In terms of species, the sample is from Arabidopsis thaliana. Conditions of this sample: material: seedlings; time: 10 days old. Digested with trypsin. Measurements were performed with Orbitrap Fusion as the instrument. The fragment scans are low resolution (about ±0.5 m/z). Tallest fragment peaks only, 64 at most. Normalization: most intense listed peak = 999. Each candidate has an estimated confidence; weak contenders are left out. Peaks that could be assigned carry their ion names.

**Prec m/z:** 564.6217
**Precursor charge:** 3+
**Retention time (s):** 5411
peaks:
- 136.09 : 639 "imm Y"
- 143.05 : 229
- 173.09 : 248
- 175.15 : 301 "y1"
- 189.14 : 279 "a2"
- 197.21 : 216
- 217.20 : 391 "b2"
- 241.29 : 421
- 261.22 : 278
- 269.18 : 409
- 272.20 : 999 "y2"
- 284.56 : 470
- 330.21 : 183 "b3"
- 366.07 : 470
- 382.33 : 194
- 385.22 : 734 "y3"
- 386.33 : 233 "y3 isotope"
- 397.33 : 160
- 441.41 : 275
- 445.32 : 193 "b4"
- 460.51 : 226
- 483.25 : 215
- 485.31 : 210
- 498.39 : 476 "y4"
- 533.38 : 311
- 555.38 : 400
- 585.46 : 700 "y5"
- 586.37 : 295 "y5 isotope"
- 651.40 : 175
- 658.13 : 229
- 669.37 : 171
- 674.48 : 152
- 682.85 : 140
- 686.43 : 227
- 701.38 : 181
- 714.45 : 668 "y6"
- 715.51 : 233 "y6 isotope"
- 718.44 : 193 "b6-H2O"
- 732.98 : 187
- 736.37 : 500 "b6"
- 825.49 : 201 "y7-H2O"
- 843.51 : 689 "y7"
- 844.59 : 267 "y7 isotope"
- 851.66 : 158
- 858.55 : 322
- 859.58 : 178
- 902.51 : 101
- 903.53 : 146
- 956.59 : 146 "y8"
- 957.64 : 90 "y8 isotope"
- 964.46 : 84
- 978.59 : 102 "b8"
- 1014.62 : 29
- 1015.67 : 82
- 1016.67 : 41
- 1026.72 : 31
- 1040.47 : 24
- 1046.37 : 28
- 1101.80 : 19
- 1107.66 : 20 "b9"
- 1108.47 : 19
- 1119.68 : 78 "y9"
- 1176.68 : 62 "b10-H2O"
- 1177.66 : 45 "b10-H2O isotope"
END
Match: SELDQYLEESLIPR
ID confidence: 99%
PTMs: none | Formula: C74H118N18O27 | Precursor error: +1.1 ppm | Intensity explained: 54% | Observed mass: 1690.843 Da | Order not shown by the fragments: S1-E2